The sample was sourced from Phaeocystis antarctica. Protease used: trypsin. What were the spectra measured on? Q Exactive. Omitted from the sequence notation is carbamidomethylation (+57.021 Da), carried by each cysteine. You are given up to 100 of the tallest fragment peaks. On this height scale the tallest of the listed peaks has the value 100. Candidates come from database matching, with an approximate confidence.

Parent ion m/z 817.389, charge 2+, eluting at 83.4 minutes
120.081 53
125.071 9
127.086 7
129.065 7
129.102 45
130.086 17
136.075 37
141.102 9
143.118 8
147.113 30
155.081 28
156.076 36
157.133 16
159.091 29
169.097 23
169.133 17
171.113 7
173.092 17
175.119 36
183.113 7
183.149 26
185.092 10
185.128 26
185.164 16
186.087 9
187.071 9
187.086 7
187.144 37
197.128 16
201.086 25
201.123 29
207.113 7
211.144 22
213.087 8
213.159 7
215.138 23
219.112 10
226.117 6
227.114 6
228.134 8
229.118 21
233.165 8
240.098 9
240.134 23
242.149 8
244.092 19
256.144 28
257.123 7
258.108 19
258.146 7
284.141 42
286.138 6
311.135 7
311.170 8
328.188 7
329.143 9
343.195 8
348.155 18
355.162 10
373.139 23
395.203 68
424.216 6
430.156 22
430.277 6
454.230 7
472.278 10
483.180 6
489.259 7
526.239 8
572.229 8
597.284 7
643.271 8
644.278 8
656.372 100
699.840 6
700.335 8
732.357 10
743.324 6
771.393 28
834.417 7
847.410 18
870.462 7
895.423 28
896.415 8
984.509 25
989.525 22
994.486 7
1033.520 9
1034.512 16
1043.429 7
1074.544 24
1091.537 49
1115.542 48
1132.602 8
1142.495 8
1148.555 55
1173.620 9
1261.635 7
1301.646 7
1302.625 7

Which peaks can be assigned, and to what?
y1: 175.119
y3: 489.259
y5: 732.357
y6: 895.423
y7: 994.486
y8: 1091.537
y9: 1148.555
y10: 1261.635
b2: 201.086
b3: 258.108
b4: 373.139
b3-H2O: 240.098
a2: 173.092
int(GDL): 286.138
imm(Y): 136.075
imm(W): 159.091

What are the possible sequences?
AEGDLGPVYGWQWR
Probability: 0.99

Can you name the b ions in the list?
b2, b3 and b4.

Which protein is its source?
Bifunctional dihydrofolate reductase-thymidylate synthase (PANT1444_LOCUS18158, A0A7S0NCI7), residues 332 to 345.

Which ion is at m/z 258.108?
The signal at m/z 258.108 is annotated b3: the first 3 residues (AEG), charge 1+.

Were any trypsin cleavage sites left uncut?
Missed cleavages: none.